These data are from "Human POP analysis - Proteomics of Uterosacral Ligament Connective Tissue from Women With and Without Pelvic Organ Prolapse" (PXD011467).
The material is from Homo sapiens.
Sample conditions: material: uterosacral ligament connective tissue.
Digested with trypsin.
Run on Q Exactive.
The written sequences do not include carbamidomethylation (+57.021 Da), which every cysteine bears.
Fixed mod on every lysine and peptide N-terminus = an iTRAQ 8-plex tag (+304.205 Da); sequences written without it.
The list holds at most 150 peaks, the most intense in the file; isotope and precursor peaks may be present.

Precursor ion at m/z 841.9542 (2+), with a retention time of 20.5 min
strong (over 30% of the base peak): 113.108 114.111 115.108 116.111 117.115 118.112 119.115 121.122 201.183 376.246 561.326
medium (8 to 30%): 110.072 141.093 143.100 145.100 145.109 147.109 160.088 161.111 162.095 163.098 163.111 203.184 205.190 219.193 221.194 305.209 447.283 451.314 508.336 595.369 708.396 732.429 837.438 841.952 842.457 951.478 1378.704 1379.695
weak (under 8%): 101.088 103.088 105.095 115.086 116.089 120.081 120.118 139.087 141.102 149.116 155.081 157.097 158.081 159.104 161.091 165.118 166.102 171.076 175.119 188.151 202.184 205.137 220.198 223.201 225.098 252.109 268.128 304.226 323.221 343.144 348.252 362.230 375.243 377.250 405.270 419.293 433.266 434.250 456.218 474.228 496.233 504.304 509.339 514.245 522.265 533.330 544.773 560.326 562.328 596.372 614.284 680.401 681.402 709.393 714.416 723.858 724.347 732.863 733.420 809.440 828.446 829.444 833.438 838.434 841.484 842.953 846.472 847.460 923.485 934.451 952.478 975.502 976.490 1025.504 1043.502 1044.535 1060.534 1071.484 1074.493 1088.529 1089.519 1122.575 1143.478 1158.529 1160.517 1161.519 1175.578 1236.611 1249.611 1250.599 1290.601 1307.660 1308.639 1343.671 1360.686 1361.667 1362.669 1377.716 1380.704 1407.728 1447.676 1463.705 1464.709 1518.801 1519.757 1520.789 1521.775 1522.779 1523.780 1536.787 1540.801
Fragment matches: y1 +K (451.31) | y2 +G (508.34) | y3 +S (595.37) | y4 +H (732.43) | y5 +N (846.47) | y6 +E (975.50) | y7 +F (1122.58) | y8 +N (1236.61) | y9 +A (1307.66) | b1 +A (376.25) | b2 +A (447.28) | b3 +N (561.33) | b4 +F (708.40) | b5 +E (837.44) | b6 +N (951.48) | b7 +H (1088.53) | b7++ (544.77) | b8 +S (1175.58) | y4-H2O (714.42) | y5-H2O (828.45) | b6-NH3 (934.45) | b8-NH3 (1158.53) | a1 (348.25) | a2 (419.29) | a3 (533.33) | a4 (680.40) | a5 (809.44) | a6 (923.49) | a7 (1060.53) | prec-NH3++ (833.44) | prec++ (841.95) | imm. H (110.07) | cleaved tag (305.21) | reporter (113.11) | reporter (114.11) | reporter (115.11) | reporter (116.11) | reporter (117.12) | reporter (118.11) | reporter (119.12) | reporter (120.12) | reporter (121.12) | b1 isotope (377.25) | y2 isotope (509.34) | b3 isotope (562.33) | y3 isotope (596.37) | a4 isotope (681.40) | y5-H2O isotope (829.44) | b5 isotope (838.43) | prec++ isotope (842.46) | prec++ 2nd isotope (842.95) | b6 isotope (952.48)
Assignment: AANFENHSGK, probability 99%
Calculated mass: 1681.8997 Da | Precursor error: -3.5 ppm | Bond coverage: 9 of 9 | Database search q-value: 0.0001 | Protein's organism: Homo sapiens